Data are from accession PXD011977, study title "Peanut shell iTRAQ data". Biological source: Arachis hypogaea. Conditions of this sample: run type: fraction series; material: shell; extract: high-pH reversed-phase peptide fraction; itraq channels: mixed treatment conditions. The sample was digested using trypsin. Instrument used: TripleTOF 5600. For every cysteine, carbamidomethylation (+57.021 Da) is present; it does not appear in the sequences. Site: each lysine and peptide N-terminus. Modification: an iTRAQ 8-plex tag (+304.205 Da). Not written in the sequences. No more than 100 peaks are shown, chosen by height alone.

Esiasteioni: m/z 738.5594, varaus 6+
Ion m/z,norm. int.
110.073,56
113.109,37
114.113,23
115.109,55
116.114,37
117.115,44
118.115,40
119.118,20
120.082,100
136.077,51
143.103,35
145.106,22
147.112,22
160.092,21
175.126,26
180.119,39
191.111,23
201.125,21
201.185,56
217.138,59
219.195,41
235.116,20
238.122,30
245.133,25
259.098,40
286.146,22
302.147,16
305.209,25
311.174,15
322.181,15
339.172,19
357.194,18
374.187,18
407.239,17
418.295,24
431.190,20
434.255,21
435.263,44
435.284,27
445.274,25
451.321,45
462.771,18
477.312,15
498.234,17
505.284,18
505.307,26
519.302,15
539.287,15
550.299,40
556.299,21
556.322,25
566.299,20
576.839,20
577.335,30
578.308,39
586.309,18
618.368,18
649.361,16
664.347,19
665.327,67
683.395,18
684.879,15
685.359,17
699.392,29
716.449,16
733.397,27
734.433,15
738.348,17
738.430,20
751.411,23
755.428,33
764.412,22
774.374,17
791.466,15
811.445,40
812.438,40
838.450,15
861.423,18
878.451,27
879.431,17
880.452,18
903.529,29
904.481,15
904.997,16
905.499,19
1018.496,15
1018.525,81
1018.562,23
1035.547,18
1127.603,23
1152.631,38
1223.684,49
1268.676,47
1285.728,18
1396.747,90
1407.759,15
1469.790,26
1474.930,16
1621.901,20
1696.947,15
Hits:
- EALDGLDHLQILGQPGTTGGLIDVTAEPFEGVNVDDLFR (prob. 90%)
Formula: C189[13C]7H309N50[15N]O65; Calculated monoisotopic mass: 4425.2647 Da; Precursor error: +10.8 ppm; Intensity explained: 35%; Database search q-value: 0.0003; Observed mass: 4425.313 Da; Order not shown by the fragments: G5-D7, L12-Q14, P15-L21, I22-V32, N33-V34, F38-R39
Peak annotations: immonium H at 110.07 | reporter ion at 113.11 | reporter ion at 114.11 | reporter ion at 115.11 | reporter ion at 116.11 | reporter ion at 117.12 | reporter ion at 118.12 | reporter ion at 119.12 | cleaved tag at 305.21 | y2 at 322.18 | y6-NH3++ at 374.19 | PFEG internal at 431.19 | b1 at 434.26 | y3 at 435.26 | b2 at 505.28 | y4 at 550.30 | b8++ at 578.31 | b3 at 618.37 | y5 at 665.33 | b4 at 733.40 | b11++ at 755.43 | y7-NH3 at 861.42 | y7 at 878.45 | b14++ at 904.48 | y18++ at 1018.50 | b7 at 1018.53 | b9 at 1268.68 | b10 at 1396.75